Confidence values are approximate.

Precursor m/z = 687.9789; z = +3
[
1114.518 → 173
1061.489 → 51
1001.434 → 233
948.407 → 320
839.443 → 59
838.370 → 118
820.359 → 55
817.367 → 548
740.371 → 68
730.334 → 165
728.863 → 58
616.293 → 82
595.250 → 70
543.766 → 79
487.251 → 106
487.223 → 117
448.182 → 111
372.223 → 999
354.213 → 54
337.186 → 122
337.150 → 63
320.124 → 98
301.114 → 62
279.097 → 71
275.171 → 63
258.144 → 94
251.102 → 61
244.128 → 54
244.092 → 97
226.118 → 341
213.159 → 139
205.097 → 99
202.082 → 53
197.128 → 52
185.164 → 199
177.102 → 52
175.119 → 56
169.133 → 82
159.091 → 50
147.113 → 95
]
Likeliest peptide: FGDQFKDYLMSNEDPQK (99%)
Molecular formula: C91H132N22O31S
Share of listed intensity explained: 79%
Cleavages seen: 14 of 16
From protein: Extracellular solute-binding protein family 1 (Cst_c26520, L7VS50)
Residues: 405-421
Measured neutral mass: 2060.915 Da
Labelled peaks:
[
1114.518 → 173 [b9]
1061.489 → 51 [y9]
1001.434 → 233 [b8]
948.407 → 320 [y8]
839.443 → 59 [?]
838.370 → 118 [b7]
820.359 → 55 [b7-18]
817.367 → 548 [y7]
740.371 → 68 [?]
730.334 → 165 [y6]
728.863 → 58 [?]
616.293 → 82 [y5]
595.250 → 70 [b5]
543.766 → 79 [?]
487.251 → 106 [y4]
487.223 → 117 [?]
448.182 → 111 [b4]
372.223 → 999 [y3]
354.213 → 54 [y3-18]
337.186 → 122 [?]
337.150 → 63 [?]
320.124 → 98 [b3]
301.114 → 62 [int. GDQ]
279.097 → 71 [int. DY]
275.171 → 63 [y2]
258.144 → 94 [y2-17]
251.102 → 61 [int. DY-28]
244.128 → 54 [y4(2+)]
244.092 → 97 [int. DQ]
226.118 → 341 [int. PQ]
213.159 → 139 [?]
205.097 → 99 [b2]
202.082 → 53 [int. SN]
197.128 → 52 [?]
185.164 → 199 [?]
177.102 → 52 [a2]
175.119 → 56 [?]
169.133 → 82 [?]
159.091 → 50 [?]
147.113 → 95 [y1]
]

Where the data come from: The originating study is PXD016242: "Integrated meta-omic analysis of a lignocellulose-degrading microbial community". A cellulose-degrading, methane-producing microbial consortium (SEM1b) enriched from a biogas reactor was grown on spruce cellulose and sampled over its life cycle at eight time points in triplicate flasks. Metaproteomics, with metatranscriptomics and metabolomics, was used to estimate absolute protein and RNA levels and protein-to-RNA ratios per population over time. Recorded for this sample: organism: SEM1b microbial consortium (Ruminiclostridium thermocellum, Coprothermobacter proteolyticus, Methanothermobacter thermautotrophicus and others); material: cells from culture; medium: spruce cellulose medium; time: 18 h. Proteolytic enzyme: trypsin. The spectra come from Q Exactive, and fragmentation was by HCD.